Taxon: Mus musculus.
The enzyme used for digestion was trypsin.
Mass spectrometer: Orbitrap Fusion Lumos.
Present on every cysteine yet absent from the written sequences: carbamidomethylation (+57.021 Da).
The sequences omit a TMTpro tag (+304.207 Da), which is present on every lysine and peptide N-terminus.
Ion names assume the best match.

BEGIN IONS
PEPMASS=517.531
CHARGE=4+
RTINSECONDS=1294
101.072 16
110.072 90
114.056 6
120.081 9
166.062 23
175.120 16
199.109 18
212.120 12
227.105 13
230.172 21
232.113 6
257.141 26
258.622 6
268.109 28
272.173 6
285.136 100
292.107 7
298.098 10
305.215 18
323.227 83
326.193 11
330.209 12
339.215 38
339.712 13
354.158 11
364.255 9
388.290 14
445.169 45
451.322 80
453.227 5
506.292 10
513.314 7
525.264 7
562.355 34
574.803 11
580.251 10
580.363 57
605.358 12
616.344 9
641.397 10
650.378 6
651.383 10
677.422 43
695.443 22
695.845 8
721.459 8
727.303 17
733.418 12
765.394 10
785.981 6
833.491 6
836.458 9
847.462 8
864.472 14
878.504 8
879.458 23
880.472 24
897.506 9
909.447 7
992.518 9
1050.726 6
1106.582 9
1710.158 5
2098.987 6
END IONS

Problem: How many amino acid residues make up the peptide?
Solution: Residues: 13.

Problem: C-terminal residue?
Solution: Lysine, K.

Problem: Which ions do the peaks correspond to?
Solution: 451.322 (y1 +K), 580.363 (y2 +E), 677.422 (y3 +P), 339.215 (y3^2), 453.227 (b5^2), 525.264 (b7^2 +GS), 574.803 (b8^2 +V), 695.845 (b10^2 +QN), 562.355 (y2-H2O), 330.209 (y3-H2O^2), 101.072 (immonium Q), 110.072 (immonium H), 120.081 (immonium F), 305.215 (tag ion)

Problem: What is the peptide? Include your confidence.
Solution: FHCVGGSVQNPEK (almost certain)

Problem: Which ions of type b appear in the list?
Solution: b5, b7, b8 and b10.

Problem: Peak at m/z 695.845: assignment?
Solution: That peak, m/z 695.845, is b10^2: the first 10 residues (FHCVGGSVQN), charge 2+.

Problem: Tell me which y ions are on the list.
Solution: y1, y2 and y3.